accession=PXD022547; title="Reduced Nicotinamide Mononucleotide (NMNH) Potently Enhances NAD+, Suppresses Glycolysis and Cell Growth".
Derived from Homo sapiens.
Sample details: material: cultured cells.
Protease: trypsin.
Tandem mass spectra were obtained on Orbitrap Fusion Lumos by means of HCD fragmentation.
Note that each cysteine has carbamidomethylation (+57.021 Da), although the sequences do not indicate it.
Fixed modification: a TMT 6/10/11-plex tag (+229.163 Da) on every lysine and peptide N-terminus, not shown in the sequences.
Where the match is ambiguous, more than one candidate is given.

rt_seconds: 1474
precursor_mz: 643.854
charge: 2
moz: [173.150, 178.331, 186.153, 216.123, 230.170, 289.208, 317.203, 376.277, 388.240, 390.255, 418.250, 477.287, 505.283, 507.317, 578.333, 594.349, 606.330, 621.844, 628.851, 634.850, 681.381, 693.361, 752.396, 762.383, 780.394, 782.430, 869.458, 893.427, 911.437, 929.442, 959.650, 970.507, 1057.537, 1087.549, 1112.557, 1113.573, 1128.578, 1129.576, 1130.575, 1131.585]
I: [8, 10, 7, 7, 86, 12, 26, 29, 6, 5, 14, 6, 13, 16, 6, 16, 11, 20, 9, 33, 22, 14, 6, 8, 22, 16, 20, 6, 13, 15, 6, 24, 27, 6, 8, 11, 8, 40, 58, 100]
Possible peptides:
1. STSTSSMK (firm)
Molecular formula: C47[13C]8H97N11[15N]2O19S
Calculated monoisotopic mass: 1285.6953 Da
Explained intensity: 55%
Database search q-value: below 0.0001
Source protein: Microtubule-associated protein 4 (MAP4, P27816)
Protein positions: 863-870
Species: Homo sapiens
Measured neutral mass: 1285.693 Da
Order not shown by the fragments: none
Interpreted peaks:
376.277	y1 +K
507.317	y2 +M
594.349	y3 +S
681.381	y4 +S
782.430	y5 +T
869.458	y6 +S
970.507	y7 +T
317.203	b1 +S
418.250	b2 +T
505.283	b3 +S
606.330	b4 +T
693.361	b5 +S
780.394	b6 +S
911.437	b7 +M
762.383	b6-H2O
893.427	b7-H2O
289.208	a1
390.255	a2
477.287	a3
578.333	a4
752.396	a6
634.850	precursor-H2O^2
230.170	intact tag